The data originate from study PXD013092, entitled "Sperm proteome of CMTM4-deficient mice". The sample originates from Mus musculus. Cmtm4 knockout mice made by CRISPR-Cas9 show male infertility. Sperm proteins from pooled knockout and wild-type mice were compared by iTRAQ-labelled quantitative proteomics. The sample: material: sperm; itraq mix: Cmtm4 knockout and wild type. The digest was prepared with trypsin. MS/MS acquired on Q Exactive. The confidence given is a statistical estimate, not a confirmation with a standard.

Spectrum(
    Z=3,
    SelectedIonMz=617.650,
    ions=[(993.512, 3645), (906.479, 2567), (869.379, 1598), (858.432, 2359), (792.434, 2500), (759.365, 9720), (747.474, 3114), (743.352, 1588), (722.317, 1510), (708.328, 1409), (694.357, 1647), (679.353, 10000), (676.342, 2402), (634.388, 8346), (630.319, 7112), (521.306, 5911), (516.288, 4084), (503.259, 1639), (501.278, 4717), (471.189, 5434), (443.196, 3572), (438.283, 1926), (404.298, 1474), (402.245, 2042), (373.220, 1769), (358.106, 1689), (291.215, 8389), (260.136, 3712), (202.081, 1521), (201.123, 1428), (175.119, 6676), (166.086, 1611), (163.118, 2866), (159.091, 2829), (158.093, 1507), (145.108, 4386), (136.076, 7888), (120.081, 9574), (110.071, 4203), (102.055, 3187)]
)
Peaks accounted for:
175.119: y1 +R
402.245: y3 +NI
516.288: y4 +N
679.353: y5 +Y
792.434: y6 +L
906.479: y7 +N
993.512: y8 +S
260.136: b1 +[iTRAQ4plex]-D
373.220: b2 +L
501.278: b3 +Q
630.319: b4 +E
759.365: b5 +E
858.432: b6 +V
158.093: y1-NH3
202.081: internal SN
102.055: immonium E
136.076: immonium Y
145.108: tag ion
Possible peptides:
- [iTRAQ4plex]-DLQEEVSNLYNNIR - 99%
PTMs: an iTRAQ 4-plex tag on the N-terminus | Chemical formula: C76[13C]3H127N22[15N]O28 | Theoretical neutral mass: 1849.9292 Da | Share of listed intensity explained: 52% | Bond coverage: 12 of 13 | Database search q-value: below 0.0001 | Observed mass: 1849.928 Da | Stretches of unproven order: N12-I13